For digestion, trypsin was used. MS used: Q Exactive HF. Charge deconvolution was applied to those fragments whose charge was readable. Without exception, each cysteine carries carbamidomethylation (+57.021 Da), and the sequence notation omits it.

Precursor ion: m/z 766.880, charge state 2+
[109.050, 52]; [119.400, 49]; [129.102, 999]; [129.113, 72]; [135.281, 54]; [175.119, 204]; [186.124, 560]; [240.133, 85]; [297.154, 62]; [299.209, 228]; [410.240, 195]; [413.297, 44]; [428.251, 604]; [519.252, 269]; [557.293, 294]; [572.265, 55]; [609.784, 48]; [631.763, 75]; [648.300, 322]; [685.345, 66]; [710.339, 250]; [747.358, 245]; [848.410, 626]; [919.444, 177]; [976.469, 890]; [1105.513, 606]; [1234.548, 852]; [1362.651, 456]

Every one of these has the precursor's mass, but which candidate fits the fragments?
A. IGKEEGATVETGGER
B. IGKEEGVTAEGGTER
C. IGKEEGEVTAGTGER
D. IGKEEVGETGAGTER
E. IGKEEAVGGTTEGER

A, peptide IGKEEGATVETGGER. Matched b and y ions stand at 15 for A, 12 for B, 11 for C, 9 for D and 9 for E.

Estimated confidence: near certain, 99%
Identified fragments: 129.113: Imm-R | 175.119: y1 | 186.124: int(GK) | 299.209: b3 | 410.240: b4-18 | 428.251: b4 | 519.252: y5 | 557.293: b5 | 648.300: y6 | 685.345: b7 | 710.339: y14^2+ | 747.358: y7 | 848.410: y8 | 919.444: y9 | 976.469: y10 | 1105.513: y11 | 1234.548: y12 | 1362.651: y13